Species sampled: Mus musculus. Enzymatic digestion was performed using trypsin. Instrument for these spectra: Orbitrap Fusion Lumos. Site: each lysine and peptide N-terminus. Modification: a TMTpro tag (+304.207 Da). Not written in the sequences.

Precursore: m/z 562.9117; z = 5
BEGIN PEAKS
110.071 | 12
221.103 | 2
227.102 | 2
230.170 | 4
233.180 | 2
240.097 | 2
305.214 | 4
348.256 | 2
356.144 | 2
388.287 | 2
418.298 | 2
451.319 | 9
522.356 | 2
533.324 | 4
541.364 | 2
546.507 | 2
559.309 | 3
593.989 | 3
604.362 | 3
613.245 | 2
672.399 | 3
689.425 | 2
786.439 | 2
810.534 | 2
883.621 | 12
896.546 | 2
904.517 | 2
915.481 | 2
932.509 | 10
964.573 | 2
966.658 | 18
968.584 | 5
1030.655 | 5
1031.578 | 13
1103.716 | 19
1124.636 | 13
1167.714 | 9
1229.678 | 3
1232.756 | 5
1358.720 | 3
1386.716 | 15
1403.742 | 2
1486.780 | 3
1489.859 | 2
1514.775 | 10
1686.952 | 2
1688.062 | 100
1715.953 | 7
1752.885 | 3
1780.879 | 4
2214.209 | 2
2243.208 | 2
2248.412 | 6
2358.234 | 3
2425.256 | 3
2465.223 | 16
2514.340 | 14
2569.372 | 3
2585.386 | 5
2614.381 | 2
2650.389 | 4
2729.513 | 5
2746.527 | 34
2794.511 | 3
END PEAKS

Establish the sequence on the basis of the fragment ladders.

Precursor record: m/z 562.9117 | charge 5+ | neutral mass 2809.522 Da.

y ladder from the C-terminus, baseline water + proton = 19.018:
y1 451.319: +432.301 = K(+304.21)
y2 883.621: +432.302 = K(+304.21)
y3 1030.655: +147.034 = M(+15.99)
y4 1167.714: +137.059 = H
Spacing between the final y ion and MH+: 1642.82 = residues not identified by this step

b ions read from the N-terminal end; the starting point is a proton (1.007):
b1 418.298: +417.291 = L/I with the terminal +304.21
b2 533.324: +115.026 = D
b3 689.425: +156.101 = R
b5 932.509: +243.084 = a gap that may be D + Q, or E + N, or G + W (this step gives no order)
b6 1031.578: +99.069 = V
b? 1386.716: +355.138 = residues not identified by this step
b? 1514.775: +128.059 = Q
b? 1780.879: +266.104 = a gap that may be E + H (this step gives no order)
Step from the last b ion to MH+ less water: 1011.64 = residues not identified by this step

Given the precursor mass, the b ion at 1514.775 and the y ion at 1167.714 break bonds that are 129.05 apart: E

Sequence with mass gaps: LDR[243.084 Da]V[355.138 Da]QEHM[Oxidation]KK. L = Leu or Ile.

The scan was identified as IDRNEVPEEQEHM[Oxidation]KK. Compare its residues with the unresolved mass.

- NE: calculated 243.086, observed 243.084
- PEE: calculated 355.138, observed 355.138
The whole peptide comes to 2809.521 Da, against 2809.522 measured.

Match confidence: near certain
Fragment assignments: 110.071: Imm-H; 305.214: intact tag; 356.144: PEE internal; 418.298: b1; 451.319: y1; 533.324: b2; 559.309: p-H2O^5; 593.989: y9+++; 613.245: PEEQE internal; 672.399: b3-NH3; 689.425: b3; 786.439: b4-NH3; 883.621: y2; 904.517: a5; 915.481: b5-NH3; 932.509: b5; 966.658: y3-CH4SO; 1030.655: y3; 1031.578: b6; 1103.716: y4-CH4SO; 1167.714: y4; 1232.756: y5-CH4SO; 1358.720: a9; 1386.716: b9; 1486.780: a10; 1489.859: y7-CH4SO; 1514.775: b10; 1715.953: y9-CH4SO; 1752.885: a12; 1780.879: b12; 2214.209: y13-CH4SO